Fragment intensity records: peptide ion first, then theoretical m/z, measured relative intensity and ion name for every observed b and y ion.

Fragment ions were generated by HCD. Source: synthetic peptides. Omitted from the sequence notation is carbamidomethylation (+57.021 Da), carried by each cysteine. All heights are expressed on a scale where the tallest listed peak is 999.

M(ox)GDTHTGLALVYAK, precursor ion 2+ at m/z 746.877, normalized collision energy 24
peak_mz 147.113 i 364 label y_1
peak_mz 205.064 i 94 label b_2
peak_mz 218.150 i 550 label y_2
peak_mz 320.091 i 201 label b_3
peak_mz 381.213 i 999 label y_3
peak_mz 421.139 i 146 label b_4
peak_mz 480.282 i 186 label y_4
peak_mz 507.240 i 300 label b_10 2+
peak_mz 536.811 i 149 label y_10 2+
peak_mz 556.774 i 542 label b_11 2+
peak_mz 558.198 i 296 label b_5
peak_mz 587.335 i 391 label y_11 2+
peak_mz 593.366 i 155 label y_5
peak_mz 638.306 i 216 label b_12 2+
peak_mz 644.848 i 172 label y_12 2+
peak_mz 659.245 i 203 label b_6
peak_mz 664.403 i 215 label y_6
peak_mz 716.267 i 72 label b_7
peak_mz 777.487 i 79 label y_7
peak_mz 829.351 i 90 label b_8
peak_mz 834.508 i 465 label y_8
peak_mz 900.388 i 191 label b_9
peak_mz 935.556 i 548 label y_9
peak_mz 1013.472 i 373 label b_10
peak_mz 1072.615 i 349 label y_10
peak_mz 1112.541 i 711 label b_11
peak_mz 1173.663 i 183 label y_11
peak_mz 1275.604 i 327 label b_12
peak_mz 1346.641 i 308 label b_13

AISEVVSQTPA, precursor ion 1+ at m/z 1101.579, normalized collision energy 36
peak_mz 185.128 i 664 label b_2
peak_mz 187.108 i 999 label y_2
peak_mz 272.160 i 389 label b_3
peak_mz 288.155 i 296 label y_3
peak_mz 401.203 i 994 label b_4
peak_mz 416.214 i 143 label y_4
peak_mz 500.271 i 543 label b_5
peak_mz 599.340 i 85 label b_6

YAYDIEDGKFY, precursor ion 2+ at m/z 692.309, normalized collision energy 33
peak_mz 182.081 i 370 label y_1
peak_mz 235.108 i 999 label b_2
peak_mz 329.150 i 246 label y_2
peak_mz 398.171 i 73 label b_3
peak_mz 457.245 i 138 label y_3
peak_mz 513.198 i 343 label b_4
peak_mz 514.266 i 299 label y_4
peak_mz 629.293 i 246 label y_5
peak_mz 758.336 i 418 label y_6
peak_mz 871.420 i 390 label y_7
peak_mz 986.447 i 394 label y_8
peak_mz 1149.510 i 391 label y_9
peak_mz 1220.547 i 158 label y_10

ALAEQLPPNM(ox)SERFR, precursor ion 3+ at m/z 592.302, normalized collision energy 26
peak_mz 175.119 i 9 label y_1
peak_mz 185.128 i 181 label b_2
peak_mz 256.166 i 79 label b_3
peak_mz 385.208 i 34 label b_4
peak_mz 478.288 i 5 label y_3
peak_mz 513.267 i 48 label b_5
peak_mz 526.751 i 29 label y_8 2+
peak_mz 575.277 i 999 label y_9 2+
peak_mz 626.351 i 40 label b_6
peak_mz 631.819 i 311 label y_10 2+
peak_mz 695.848 i 315 label y_11 2+
peak_mz 760.370 i 307 label y_12 2+
peak_mz 795.888 i 520 label y_13 2+
peak_mz 955.441 i 7 label y_7

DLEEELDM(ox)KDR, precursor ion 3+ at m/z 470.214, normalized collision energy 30
peak_mz 175.119 i 561 label y_1
peak_mz 229.118 i 570 label b_2
peak_mz 283.142 i 277 label y_4 2+
peak_mz 290.146 i 161 label y_2
peak_mz 340.655 i 157 label y_5 2+
peak_mz 358.161 i 110 label b_3
peak_mz 397.197 i 275 label y_6 2+
peak_mz 418.241 i 198 label y_3
peak_mz 461.719 i 357 label y_7 2+
peak_mz 526.240 i 392 label y_8 2+
peak_mz 565.276 i 339 label y_4
peak_mz 590.761 i 999 label y_9 2+
peak_mz 647.303 i 40 label y_10 2+
peak_mz 680.303 i 443 label y_5
peak_mz 793.387 i 280 label y_6
peak_mz 922.430 i 255 label y_7

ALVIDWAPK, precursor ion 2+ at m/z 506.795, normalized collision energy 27
peak_mz 147.113 i 161 label y_1
peak_mz 185.128 i 971 label b_2
peak_mz 244.166 i 301 label y_2
peak_mz 284.197 i 407 label b_3
peak_mz 315.203 i 72 label y_3
peak_mz 397.281 i 29 label b_4
peak_mz 414.734 i 295 label y_7 2+
peak_mz 471.276 i 45 label y_8 2+
peak_mz 501.282 i 193 label y_4
peak_mz 616.309 i 478 label y_5
peak_mz 729.393 i 881 label y_6
peak_mz 828.461 i 999 label y_7

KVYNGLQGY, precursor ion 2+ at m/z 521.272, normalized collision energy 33
peak_mz 182.081 i 999 label y_1
peak_mz 228.171 i 43 label b_2
peak_mz 239.103 i 655 label y_2
peak_mz 253.142 i 9 label b_4 2+
peak_mz 281.653 i 19 label b_5 2+
peak_mz 338.195 i 18 label b_6 2+
peak_mz 367.161 i 76 label y_3
peak_mz 391.234 i 74 label b_3
peak_mz 402.224 i 12 label b_7 2+
peak_mz 430.735 i 38 label b_8 2+
peak_mz 505.277 i 32 label b_4
peak_mz 562.298 i 243 label b_5
peak_mz 675.382 i 304 label b_6
peak_mz 803.441 i 228 label b_7
peak_mz 860.462 i 88 label b_8

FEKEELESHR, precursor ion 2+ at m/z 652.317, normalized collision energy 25
peak_mz 175.119 i 105 label y_1
peak_mz 277.118 i 128 label b_2
peak_mz 312.178 i 57 label y_2
peak_mz 399.210 i 174 label y_3
peak_mz 405.213 i 58 label b_3
peak_mz 450.215 i 15 label y_7 2+
peak_mz 514.262 i 999 label y_8 2+
peak_mz 528.253 i 169 label y_4
peak_mz 534.256 i 143 label b_4
peak_mz 578.783 i 172 label y_9 2+
peak_mz 641.337 i 183 label y_5
peak_mz 663.298 i 106 label b_5
peak_mz 770.379 i 296 label y_6
peak_mz 776.383 i 53 label b_6
peak_mz 899.422 i 484 label y_7
peak_mz 905.425 i 64 label b_7
peak_mz 992.457 i 16 label b_8
peak_mz 1027.517 i 195 label y_8
peak_mz 1129.516 i 51 label b_9
peak_mz 1156.559 i 15 label y_9

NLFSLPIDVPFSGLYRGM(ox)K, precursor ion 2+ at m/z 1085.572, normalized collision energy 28
peak_mz 228.134 i 171 label b_2
peak_mz 375.203 i 200 label b_3
peak_mz 462.235 i 185 label b_4
peak_mz 575.319 i 108 label b_5
peak_mz 798.416 i 544 label y_14 2+
peak_mz 854.958 i 73 label y_15 2+
peak_mz 898.474 i 118 label y_16 2+
peak_mz 900.483 i 46 label b_8
peak_mz 972.008 i 163 label y_17 2+
peak_mz 1171.593 i 674 label y_10
peak_mz 1270.661 i 250 label y_11
peak_mz 1385.688 i 129 label y_12
peak_mz 1498.772 i 85 label y_13
peak_mz 1595.825 i 999 label y_14
peak_mz 1795.941 i 51 label y_16

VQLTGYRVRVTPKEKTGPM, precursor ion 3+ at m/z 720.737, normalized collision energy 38
peak_mz 228.134 i 510 label b_2
peak_mz 247.111 i 999 label y_2
peak_mz 304.133 i 265 label y_3
peak_mz 341.218 i 45 label b_3
peak_mz 405.180 i 63 label y_4
peak_mz 533.275 i 64 label y_5
peak_mz 537.314 i 147 label b_9 2+
peak_mz 749.930 i 134 label y_13 2+
peak_mz 749.946 i 134 label b_13 2+
peak_mz 814.468 i 171 label b_14 2+
peak_mz 878.515 i 462 label b_15 2+
peak_mz 887.466 i 62 label y_8
peak_mz 910.496 i 93 label y_16 2+
peak_mz 929.039 i 74 label b_16 2+
peak_mz 957.550 i 294 label b_17 2+
peak_mz 967.038 i 273 label y_17 2+

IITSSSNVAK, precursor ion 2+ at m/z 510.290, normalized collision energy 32
peak_mz 147.113 i 34 label y_1
peak_mz 218.150 i 56 label y_2
peak_mz 227.175 i 228 label b_2
peak_mz 303.166 i 2 label y_6 2+
peak_mz 317.218 i 45 label y_3
peak_mz 328.223 i 24 label b_3
peak_mz 397.206 i 3 label y_8 2+
peak_mz 431.261 i 24 label y_4
peak_mz 453.748 i 3 label y_9 2+
peak_mz 518.293 i 46 label y_5
peak_mz 605.325 i 116 label y_6
peak_mz 692.357 i 180 label y_7
peak_mz 793.405 i 999 label y_8
peak_mz 906.489 i 102 label y_9